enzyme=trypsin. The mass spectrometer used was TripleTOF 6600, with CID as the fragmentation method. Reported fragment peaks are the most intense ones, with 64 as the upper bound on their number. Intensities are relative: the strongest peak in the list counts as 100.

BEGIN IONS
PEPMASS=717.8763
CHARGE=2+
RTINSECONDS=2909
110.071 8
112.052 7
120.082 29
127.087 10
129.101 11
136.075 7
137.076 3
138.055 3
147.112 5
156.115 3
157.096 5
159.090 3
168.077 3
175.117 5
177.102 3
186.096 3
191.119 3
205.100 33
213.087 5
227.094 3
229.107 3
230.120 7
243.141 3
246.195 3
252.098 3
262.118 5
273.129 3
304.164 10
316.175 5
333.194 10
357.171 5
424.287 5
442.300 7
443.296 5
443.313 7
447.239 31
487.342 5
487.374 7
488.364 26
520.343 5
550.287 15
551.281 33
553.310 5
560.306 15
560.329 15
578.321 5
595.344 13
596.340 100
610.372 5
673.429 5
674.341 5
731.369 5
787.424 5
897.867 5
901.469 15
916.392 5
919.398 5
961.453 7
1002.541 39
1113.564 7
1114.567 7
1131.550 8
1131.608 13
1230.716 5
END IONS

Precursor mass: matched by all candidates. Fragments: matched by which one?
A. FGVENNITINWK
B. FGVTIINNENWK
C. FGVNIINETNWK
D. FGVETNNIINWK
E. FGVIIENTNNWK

FGVETNNIINWK, labeled D.

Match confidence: 99%
Ions assigned:
m/z 120.082: imm. F
m/z 129.101: y1-H2O
m/z 147.112: y1
m/z 159.090: imm. W
m/z 177.102: a2
m/z 205.100: b2
m/z 304.164: b3
m/z 316.175: y2-NH3
m/z 333.194: y2
m/z 447.239: y3
m/z 560.329: y4
m/z 673.429: y5
m/z 787.424: y6
m/z 901.469: y7
m/z 1002.541: y8
m/z 1113.564: y9-H2O
m/z 1114.567: y9-NH3
m/z 1131.608: y9